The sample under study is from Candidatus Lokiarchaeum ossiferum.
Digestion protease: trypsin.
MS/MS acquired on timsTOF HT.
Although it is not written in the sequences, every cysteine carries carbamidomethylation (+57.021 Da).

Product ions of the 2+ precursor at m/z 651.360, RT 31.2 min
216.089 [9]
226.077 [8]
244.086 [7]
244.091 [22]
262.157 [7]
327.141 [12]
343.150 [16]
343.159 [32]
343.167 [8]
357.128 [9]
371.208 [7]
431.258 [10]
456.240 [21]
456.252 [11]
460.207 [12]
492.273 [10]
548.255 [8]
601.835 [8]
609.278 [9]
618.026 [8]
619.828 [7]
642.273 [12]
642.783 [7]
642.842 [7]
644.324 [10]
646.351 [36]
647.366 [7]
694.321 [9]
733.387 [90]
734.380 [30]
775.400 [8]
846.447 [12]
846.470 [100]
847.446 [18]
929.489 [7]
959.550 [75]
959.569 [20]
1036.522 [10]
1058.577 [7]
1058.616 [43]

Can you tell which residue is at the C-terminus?
Residue: lysine (K).

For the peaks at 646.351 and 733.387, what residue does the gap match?
Delta = 87.036; match: serine (S) (residue mass 87.032).

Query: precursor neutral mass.
That works out to 1300.705 Da: (m/z − 1.00728) × 2.

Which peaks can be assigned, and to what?
431.258: y4
646.351: y6
733.387: y7
846.470: y8
959.550: y9
1058.616: y10
244.091: b2
343.159: b3
456.240: b4
642.842: precursor-NH3²⁺

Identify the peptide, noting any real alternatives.
NEVIISSQGINK [99%]

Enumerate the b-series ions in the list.
b2, b3 and b4.

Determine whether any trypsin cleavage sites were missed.
None present.

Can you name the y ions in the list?
y4, y6, y7, y8, y9 and y10.